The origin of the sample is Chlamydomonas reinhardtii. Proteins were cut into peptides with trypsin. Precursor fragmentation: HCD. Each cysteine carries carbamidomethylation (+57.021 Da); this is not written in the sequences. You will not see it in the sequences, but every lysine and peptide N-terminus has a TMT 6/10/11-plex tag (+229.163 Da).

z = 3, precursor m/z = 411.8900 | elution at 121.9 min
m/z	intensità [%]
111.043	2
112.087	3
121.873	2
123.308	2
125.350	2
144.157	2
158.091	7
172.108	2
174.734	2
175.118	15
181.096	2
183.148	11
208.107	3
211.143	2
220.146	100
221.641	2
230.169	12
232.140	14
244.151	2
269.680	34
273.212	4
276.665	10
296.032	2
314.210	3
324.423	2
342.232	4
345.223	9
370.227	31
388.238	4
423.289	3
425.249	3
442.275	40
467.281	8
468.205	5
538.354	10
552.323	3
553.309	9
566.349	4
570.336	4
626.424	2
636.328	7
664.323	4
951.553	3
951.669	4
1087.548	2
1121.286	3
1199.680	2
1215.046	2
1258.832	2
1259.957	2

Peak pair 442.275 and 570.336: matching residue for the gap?
With a residue mass of 128.059, glutamine (Q) matches the gap of 128.061.

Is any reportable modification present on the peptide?
Yes - phosphorylation on S2.

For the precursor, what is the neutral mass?
In daltons, 1232.648, from (m/z − 1.00728) × 3.

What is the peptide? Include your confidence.
AS[Phospho]PVQPLGR, probability 0.99

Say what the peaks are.
112.087	imm R-NH3
158.091	y(1)-NH3
175.118	y(1)
221.641	y(4) 2+
230.169	cleaved tag
232.140	y(2)
273.212	a(1)
345.223	y(3)
370.227	b(2)-H3PO4
425.249	y(4)-NH3
442.275	y(4)
467.281	b(3)-H3PO4
468.205	b(2)
553.309	y(5)-NH3
566.349	b(4)-H3PO4
570.336	y(5)
636.328	a(4)
664.323	b(4)

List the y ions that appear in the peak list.
y1, y2, y3, y4 and y5.

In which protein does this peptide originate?
Cilia- and flagella-associated protein 74 (CFAP74, D4P3R7), residues 1253 to 1261.